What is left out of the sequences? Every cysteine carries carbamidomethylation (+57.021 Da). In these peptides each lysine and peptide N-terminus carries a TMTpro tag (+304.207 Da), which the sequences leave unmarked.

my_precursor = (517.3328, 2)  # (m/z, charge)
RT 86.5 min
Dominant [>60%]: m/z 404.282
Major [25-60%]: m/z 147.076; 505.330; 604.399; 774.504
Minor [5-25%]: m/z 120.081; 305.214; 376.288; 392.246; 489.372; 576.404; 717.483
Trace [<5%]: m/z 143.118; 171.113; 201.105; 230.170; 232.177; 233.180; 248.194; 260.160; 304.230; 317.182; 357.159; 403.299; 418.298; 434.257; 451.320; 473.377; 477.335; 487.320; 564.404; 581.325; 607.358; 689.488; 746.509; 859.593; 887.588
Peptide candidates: {"SLVIGLQ": "99%"}
Modified residues: only the fixed ones
Chemical formula: C41[13C]7H85N9[15N]2O13
Precursor mass error: +0.6 ppm
Matched intensity: 57%
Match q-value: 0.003
Cleavage: one end was not made by the enzyme
Residues whose order the peaks leave open: none
Fragment assignments:
147.08 → y1
260.16 → y2
317.18 → y3
392.25 → b1
505.33 → b2
604.40 → b3
717.48 → b4
774.50 → b5
887.59 → b6
487.32 → b2-H2O
477.34 → a2
576.40 → a3
689.49 → a4
746.51 → a5
859.59 → a6
143.12 → internal IG-CO
171.11 → internal IG
305.21 → tag ion

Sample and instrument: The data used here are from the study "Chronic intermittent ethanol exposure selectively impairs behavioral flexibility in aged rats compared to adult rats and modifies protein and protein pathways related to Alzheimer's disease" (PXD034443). Sample source (organism): Rattus norvegicus. Recorded for this sample: material: hippocampus; time: aged (70 weeks old at start); tmt mix: ethanol gavage and water gavage rats; fraction: 11. Enzyme used for proteolysis: trypsin. Acquisition instrument: Q Exactive HF.